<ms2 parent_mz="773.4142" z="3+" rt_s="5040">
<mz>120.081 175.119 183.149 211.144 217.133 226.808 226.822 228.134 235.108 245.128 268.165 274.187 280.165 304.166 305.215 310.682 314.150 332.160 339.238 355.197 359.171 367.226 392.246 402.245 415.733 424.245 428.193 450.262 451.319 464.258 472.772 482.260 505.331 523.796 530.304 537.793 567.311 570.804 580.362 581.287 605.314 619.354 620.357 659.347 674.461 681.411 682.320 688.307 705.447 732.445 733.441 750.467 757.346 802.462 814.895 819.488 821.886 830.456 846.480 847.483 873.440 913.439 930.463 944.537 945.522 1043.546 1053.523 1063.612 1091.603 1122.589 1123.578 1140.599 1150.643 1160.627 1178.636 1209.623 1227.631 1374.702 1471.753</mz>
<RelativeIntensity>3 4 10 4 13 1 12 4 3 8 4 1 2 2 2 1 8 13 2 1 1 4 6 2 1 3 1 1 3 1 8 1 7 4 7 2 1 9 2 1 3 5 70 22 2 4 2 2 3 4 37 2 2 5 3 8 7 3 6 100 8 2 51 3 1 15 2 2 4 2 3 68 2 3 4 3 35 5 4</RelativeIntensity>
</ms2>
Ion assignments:
mz,ion
175.12,y1
274.19,y2
402.25,y3
530.30,y4
659.35,y5
873.44,y7
930.46,y8
1043.55,y9
1140.60,y10
570.80,y10(2+)
1227.63,y11
1374.70,y12
1471.75,y13
392.25,b1
505.33,b2
620.36,b3
733.44,b4
847.48,b5
944.54,b6
1091.60,b7
1178.64,b8
757.35,y6-NH3
913.44,y8-NH3
1122.59,y10-H2O
1123.58,y10-NH3
1209.62,y11-H2O
605.31,y11-H2O(2+)
830.46,b5-NH3
1160.63,b8-H2O
705.45,a4
819.49,a5
1063.61,a7
1150.64,a8
183.15,int PI-CO
211.14,int PI
217.13,int PF-CO
228.13,int IN
235.11,int FS
245.13,int PF
268.17,int PIG
314.15,int PFS-H2O
332.16,int PFS
355.20,int SPIG
359.17,int NPF
482.26,int PIGVD
120.08,immonium F
305.22,tag ion
Shortlist:
- (+304.21)-SLDINPFSPIGVDEQQVR	very strong
Modifications: a TMTpro tag on the N-terminus
Cleavages seen: 16 of 17
Measured neutral mass: 2317.221 Da

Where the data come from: The enzyme used for digestion was trypsin. The measurements were made on Orbitrap Fusion Lumos.